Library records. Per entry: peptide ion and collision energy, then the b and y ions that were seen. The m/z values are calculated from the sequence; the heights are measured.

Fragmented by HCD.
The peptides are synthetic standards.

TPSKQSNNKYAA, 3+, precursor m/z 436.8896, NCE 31
-----
(161.092 37) y2
(199.108 28) b2
(324.155 11) y3
(414.235 9) b4
(452.250 17) y4
(493.257 9) b9++
(512.265 17) y9++
(555.781 100) y10++
(566.293 22) y5
(574.788 7) b10++
(604.307 85) y11++
(610.307 7) b11++
(629.325 7) b6
(680.336 7) y6
(767.368 13) y7
(857.411 7) b8
(895.427 11) y8
-----

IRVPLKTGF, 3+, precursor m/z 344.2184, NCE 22
-----
(135.600 1) b2++
(166.086 12) y1
(185.134 4) b3++
(223.108 3) y2
(233.660 12) b4++
(270.192 33) b2
(324.155 7) y3
(331.697 39) y6++
(369.261 100) b3
(381.231 7) y7++
(404.774 2) b7++
(433.285 19) b8++
(452.250 66) y4
(459.282 33) y8++
(466.314 3) b4
(565.334 33) y5
(579.398 10) b5
(662.387 19) y6
-----

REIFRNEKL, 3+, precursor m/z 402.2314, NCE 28
-----
(132.102 18) y1
(260.197 3) y2
(286.151 7) b2
(351.706 8) b5++
(399.235 12) b3
(408.727 15) b6++
(473.249 54) b7++
(537.296 91) b8++
(546.303 100) b4
(806.452 1) y6
-----

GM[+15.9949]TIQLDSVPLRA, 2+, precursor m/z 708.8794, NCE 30
-----
(205.064 28) b2
(246.156 6) y2
(306.112 43) b3
(359.240 2) y3
(419.196 9) b4
(456.293 100) y4
(499.785 3) y9++
(547.254 4) b5
(555.361 10) y5
(642.393 37) y6
(660.339 4) b6
(757.420 55) y7
(870.504 59) y8
(961.466 2) b9
(998.563 97) y9
(1111.647 18) y10
(1212.695 21) y11
-----

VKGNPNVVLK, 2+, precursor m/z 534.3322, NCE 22
-----
(147.113 10) y1
(228.171 36) b2
(260.197 8) y2
(285.192 2) b3
(359.265 3) y3
(399.235 11) b4
(404.737 2) b8++
(461.279 2) b9++
(484.798 41) y9++
(669.429 22) y6
(709.399 3) b7
(783.472 5) y7
(808.468 9) b8
(840.494 100) y8
(921.552 9) b9
-----

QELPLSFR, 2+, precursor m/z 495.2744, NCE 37
-----
(175.119 14) y1
(258.108 14) b2
(310.182 18) y5++
(322.187 5) y2
(371.193 4) b3
(409.219 24) y3
(522.303 21) y4
(619.356 100) y5
(732.440 27) y6
(861.483 5) y7
-----

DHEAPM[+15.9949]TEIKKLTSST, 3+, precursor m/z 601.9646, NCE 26
-----
(120.066 14) y1
(207.098 10) y2
(253.093 90) b2
(275.616 3) b5++
(349.134 9) b6++
(382.136 30) b3
(395.177 3) y4
(399.658 6) b7++
(439.271 13) y8++
(453.173 22) b4
(464.179 5) b8++
(508.261 3) y5
(554.316 5) y10++
(636.356 6) y6
(676.361 36) y12++
(697.261 5) b6
(705.358 8) b12++
(711.879 60) y13++
(755.882 6) b13++
(764.451 10) y7
(776.400 100) y14++
(799.398 5) b14++
(842.914 8) b15++
(877.535 8) y8
(927.351 6) b8
-----

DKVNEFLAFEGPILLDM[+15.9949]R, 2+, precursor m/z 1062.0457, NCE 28
-----
(175.119 8) y1
(244.129 16) b2
(322.154 72) y2
(343.198 23) b3
(437.181 22) y3
(457.241 9) b4
(550.265 24) y4
(586.283 31) b5
(663.349 19) y5
(733.352 33) b6
(846.436 57) b7
(873.486 30) y7
(917.473 58) b8
(930.508 100) y8
(1004.532 19) y17++
(1059.550 62) y9
(1064.541 39) b9
(1193.584 46) b10
(1206.619 75) y10
(1250.605 16) b11
(1277.656 80) y11
(1390.740 33) y12
(1460.742 8) b13
(1537.808 18) y13
(1573.826 6) b14
(1666.851 2) y14
(1686.910 2) b15
(1780.894 6) y15
(1801.937 8) b16
-----

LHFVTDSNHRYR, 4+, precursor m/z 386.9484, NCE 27
-----
(175.119 9) y1
(251.150 41) b2
(278.144 8) y6+++
(299.671 3) b5++
(316.175 8) y4++
(316.486 2) y7+++
(338.182 4) y2
(350.169 4) y8+++
(373.196 12) y5++
(398.219 49) b3
(416.712 93) y6++
(432.214 1) y10+++
(474.226 100) y7++
(477.901 10) y11+++
(494.283 2) y3
(497.287 16) b4
(524.750 72) y8++
(574.284 11) y9++
(598.335 2) b5
(647.818 6) y10++
(713.362 2) b6
-----

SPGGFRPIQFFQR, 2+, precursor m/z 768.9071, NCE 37
-----
(175.119 58) y1
(185.092 12) b2
(242.114 9) b3
(299.135 7) b4
(303.178 3) y2
(446.203 5) b5
(450.246 7) y3
(468.259 2) y7++
(470.754 16) b9++
(544.288 2) b10++
(546.309 2) y8++
(597.314 11) y4
(602.305 21) b6
(676.865 3) y11++
(681.851 2) b12++
(725.373 18) y5
(812.441 8) b8
(838.457 3) y6
(935.510 100) y7
(940.500 22) b9
(1087.568 15) b10
(1234.637 11) b11
(1362.695 11) b12
-----

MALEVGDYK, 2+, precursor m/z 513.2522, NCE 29
-----
(147.113 6) y1
(203.085 76) b2
(310.176 45) y2
(316.169 17) b3
(412.213 5) y7++
(425.203 5) y3
(445.212 9) b4
(482.225 29) y4
(581.293 54) y5
(710.336 62) y6
(823.420 100) y7
(894.457 67) y8
-----

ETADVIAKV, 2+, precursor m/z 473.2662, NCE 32
-----
(118.086 13) y1
(231.098 13) b2
(246.181 99) y2
(265.189 4) y5++
(302.135 3) b3
(317.218 100) y3
(417.162 6) b4
(430.302 95) y4
(516.230 4) b5
(529.371 46) y5
(644.398 47) y6
(715.435 49) y7
(816.483 8) y8
-----